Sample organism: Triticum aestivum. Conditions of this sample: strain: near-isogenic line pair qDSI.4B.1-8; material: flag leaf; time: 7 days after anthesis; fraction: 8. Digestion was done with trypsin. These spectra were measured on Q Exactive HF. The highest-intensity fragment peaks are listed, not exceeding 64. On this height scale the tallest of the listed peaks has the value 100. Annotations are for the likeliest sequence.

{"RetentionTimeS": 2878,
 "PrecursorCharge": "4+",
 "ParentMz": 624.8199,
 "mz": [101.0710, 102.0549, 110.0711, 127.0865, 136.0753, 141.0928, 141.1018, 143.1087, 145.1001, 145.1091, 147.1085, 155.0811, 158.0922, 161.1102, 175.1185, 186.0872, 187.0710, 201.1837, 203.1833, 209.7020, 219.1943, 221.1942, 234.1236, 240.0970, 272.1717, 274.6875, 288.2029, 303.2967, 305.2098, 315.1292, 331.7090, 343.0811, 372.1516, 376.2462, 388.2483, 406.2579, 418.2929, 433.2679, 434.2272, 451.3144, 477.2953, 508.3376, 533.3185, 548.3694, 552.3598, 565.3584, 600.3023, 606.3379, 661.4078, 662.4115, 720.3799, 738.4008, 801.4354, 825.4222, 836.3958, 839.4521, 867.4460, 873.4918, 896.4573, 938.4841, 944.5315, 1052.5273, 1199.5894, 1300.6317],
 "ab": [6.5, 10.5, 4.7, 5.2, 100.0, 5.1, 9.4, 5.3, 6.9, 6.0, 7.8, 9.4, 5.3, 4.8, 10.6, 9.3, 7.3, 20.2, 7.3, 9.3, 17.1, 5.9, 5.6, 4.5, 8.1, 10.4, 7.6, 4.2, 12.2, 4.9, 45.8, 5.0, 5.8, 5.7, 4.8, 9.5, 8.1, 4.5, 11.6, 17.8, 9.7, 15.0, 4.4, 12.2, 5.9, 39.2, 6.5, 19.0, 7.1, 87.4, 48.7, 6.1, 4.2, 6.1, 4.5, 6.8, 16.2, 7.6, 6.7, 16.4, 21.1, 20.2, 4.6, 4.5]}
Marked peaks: y1+ +K(+304.21) 451.3144 | y2+ +G 508.3376 | y3+ +G 565.3584 | y4+ +P 662.4115 | y4++ 331.7090 | b1+ +(+304.21)-T 406.2579 | b2+ +A 477.2953 | b3+ +E 606.3379 | b4+ +N 720.3799 | b5+ +F 867.4460 | b6+ +A 938.4841 | b7+ +N 1052.5273 | b8+ +F 1199.5894 | b9+ +T 1300.6317 | a5+ 839.4521 | internal PG-CO 127.0865 | internal PG 155.0811 | internal AN-CO 158.0922 | internal AN 186.0872 | internal GE 187.0710 | internal AEN 315.1292 | internal GEQG 372.1516 | immonium Q 101.0710 | immonium E 102.0549 | immonium Y 136.0753 | intact tag 305.2098
Peptide call: (+304.21)-TAENFANFTGEQGYPGGK(+304.21)
Match probability: 99%
Mods: an iTRAQ 8-plex tag on the N-terminus and an iTRAQ 8-plex tag on K18; Formula: C97[13C]14H166N28[15N]2O35; Theoretical neutral mass: 2495.2542 Da; Bond coverage: 13 of 17; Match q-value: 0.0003; Protein match: Chlorophyll a-b binding protein, chloroplastic (LOC123189406, W5AY52)